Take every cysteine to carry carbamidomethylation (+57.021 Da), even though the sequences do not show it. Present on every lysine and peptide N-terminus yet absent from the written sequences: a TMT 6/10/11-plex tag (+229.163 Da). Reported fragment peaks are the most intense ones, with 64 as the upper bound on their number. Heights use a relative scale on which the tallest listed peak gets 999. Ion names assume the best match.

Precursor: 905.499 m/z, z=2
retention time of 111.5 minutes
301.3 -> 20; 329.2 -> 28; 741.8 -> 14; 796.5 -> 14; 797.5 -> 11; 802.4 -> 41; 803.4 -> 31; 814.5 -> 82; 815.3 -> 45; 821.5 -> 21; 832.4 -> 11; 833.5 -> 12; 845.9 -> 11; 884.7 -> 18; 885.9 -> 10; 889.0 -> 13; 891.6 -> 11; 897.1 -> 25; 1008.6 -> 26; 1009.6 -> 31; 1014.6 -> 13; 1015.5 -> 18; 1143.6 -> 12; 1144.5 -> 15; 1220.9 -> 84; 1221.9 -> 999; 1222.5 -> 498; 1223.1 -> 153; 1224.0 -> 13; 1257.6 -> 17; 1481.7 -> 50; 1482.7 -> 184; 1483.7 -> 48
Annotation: 301.3: a1+, 329.2: b1+, 796.5: b5+, 802.4: y7+, 891.6: b6-H2O+, 1008.6: b7+, 1481.7: y13+
Top candidate: VPQLEIVPNSAEER
Probability correct: 90%
Calculated monoisotopic mass: 1808.9835 Da
Share of listed intensity explained: 7%
Protein match: Alpha-S1-casein (CSN1S1, P02662)
Order not fixed by the main ion series: P2-E5, I6-V7, P8-R14

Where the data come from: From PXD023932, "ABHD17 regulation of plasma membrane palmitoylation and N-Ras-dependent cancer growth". This one is from Homo sapiens. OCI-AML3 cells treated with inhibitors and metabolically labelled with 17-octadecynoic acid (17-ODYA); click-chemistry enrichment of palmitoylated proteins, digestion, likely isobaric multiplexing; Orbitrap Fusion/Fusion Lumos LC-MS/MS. Conditions of this sample: strain: OCI-AML3; material: cells. Protein cleavage by trypsin. Tandem mass spectra were obtained by CID. Low-resolution MS/MS; allow 0.5 m/z on fragment masses.